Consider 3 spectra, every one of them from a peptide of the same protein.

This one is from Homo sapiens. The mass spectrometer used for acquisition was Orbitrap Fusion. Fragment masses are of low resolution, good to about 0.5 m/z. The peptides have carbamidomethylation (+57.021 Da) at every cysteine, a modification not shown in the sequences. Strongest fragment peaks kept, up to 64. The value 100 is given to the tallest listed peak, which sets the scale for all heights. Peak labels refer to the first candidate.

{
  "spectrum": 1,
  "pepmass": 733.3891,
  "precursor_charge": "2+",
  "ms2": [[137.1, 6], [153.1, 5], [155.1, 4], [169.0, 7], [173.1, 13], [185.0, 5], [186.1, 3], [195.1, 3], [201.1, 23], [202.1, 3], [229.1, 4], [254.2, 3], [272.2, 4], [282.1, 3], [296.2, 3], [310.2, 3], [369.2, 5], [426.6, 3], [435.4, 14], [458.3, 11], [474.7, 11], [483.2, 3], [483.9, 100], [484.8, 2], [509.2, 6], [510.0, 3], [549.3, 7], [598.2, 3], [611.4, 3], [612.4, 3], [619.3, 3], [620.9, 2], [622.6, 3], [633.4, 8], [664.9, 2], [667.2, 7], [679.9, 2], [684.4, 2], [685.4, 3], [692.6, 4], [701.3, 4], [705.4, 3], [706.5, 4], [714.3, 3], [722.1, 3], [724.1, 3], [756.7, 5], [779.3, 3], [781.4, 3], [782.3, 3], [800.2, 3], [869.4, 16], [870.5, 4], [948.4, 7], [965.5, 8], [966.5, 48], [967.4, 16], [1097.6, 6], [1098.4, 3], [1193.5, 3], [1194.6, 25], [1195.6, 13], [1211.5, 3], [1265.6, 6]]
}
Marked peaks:
173.1 a_2
185.0 y_1
201.1 b_2
254.2 b_3-H2O
272.2 b_3
369.2 b_4
435.4 y_7++
458.3 y_3
474.7 y_8-H2O++
483.9 y_8++
549.3 y_9++
633.4 y_11++
701.3 y_5
869.4 y_7
870.5 y_7 13C
948.4 y_8-H2O
966.5 y_8
967.4 y_8 13C
1097.6 y_9
1098.4 y_9 13C
1194.6 y_10
1195.6 y_10 13C
1265.6 y_11
Peptide candidates:
- TVAPMPPAQDHK(+8.01)R(+10.01) (prob. 0.99)

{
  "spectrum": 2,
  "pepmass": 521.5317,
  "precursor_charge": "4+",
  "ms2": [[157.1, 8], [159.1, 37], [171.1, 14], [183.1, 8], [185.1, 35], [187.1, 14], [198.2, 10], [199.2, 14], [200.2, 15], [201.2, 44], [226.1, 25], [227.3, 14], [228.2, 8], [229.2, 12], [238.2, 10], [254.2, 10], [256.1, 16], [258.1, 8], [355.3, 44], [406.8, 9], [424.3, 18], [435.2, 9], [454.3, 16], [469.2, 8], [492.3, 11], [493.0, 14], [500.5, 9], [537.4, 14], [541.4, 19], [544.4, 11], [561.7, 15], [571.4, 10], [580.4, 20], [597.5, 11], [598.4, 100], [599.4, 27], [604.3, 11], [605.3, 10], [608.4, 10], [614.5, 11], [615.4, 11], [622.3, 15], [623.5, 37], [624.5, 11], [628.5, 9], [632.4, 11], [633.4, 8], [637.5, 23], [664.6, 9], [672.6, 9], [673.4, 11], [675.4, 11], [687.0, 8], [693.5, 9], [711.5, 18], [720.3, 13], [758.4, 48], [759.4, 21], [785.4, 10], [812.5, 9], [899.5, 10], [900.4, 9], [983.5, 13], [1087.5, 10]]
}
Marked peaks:
159.1 Imm-W
185.1 y_1
201.2 a_2
229.2 b_2
238.2 y_2-H2O
256.1 y_2
355.3 y_3
454.3 y_4
541.4 y_5
544.4 b_9++
580.4 y_6-H2O
598.4 y_6
599.4 y_6 13C
604.3 b_5-H2O
622.3 b_5
628.5 b_10-H2O++
637.5 b_10++
687.0 b_11++
693.5 y_7-H2O
711.5 y_7
758.4 b_6
759.4 b_6 13C
1087.5 b_9
Peptide candidates:
- DIQQHK(+8.01)EEAWVIGSVVAR(+10.01) (prob. 0.99)

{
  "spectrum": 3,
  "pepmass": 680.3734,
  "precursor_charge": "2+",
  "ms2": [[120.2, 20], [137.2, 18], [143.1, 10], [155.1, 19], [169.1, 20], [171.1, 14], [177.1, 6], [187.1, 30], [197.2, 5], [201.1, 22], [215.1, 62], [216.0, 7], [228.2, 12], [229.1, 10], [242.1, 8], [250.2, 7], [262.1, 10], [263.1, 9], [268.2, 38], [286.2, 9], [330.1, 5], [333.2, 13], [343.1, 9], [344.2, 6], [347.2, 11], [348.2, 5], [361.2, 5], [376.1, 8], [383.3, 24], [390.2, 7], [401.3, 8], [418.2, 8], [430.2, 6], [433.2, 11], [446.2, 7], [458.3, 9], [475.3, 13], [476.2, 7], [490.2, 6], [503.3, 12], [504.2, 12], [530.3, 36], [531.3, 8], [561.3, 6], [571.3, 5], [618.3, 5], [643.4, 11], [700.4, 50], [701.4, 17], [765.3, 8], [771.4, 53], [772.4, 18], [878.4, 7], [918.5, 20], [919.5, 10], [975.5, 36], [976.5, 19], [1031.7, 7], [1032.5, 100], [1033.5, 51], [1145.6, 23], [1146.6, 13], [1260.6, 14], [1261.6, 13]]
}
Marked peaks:
120.2 Imm-F
137.2 y_1-H2O
155.1 y_1
187.1 a_2
197.2 b_2-H2O
215.1 b_2
250.2 y_2-H2O
268.2 y_2
383.3 y_3
530.3 y_4
531.3 y_4 13C
561.3 a_6
571.3 b_6-H2O
643.4 y_5
700.4 y_6
701.4 y_6 13C
771.4 y_7
772.4 y_7 13C
918.5 y_8
919.5 y_8 13C
975.5 y_9
976.5 y_9 13C
1032.5 y_10
1033.5 y_10 13C
1145.6 y_11
1146.6 y_11 13C
1260.6 y_12
1261.6 y_12 13C
Peptide candidates:
- VDLGGFAGLFDLK(+8.01) (prob. 0.99)

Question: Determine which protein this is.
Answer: Trifunctional purine biosynthetic protein adenosine-3 (GART, P22102).

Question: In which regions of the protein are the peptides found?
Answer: TVAPMPPAQDHKR (208-220), VDLGGFAGLFDLK (468-480), DIQQHKEEAWVIGSVVAR (752-769).

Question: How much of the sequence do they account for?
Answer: The coverage comes to 44 of 1010 residues, or 4%.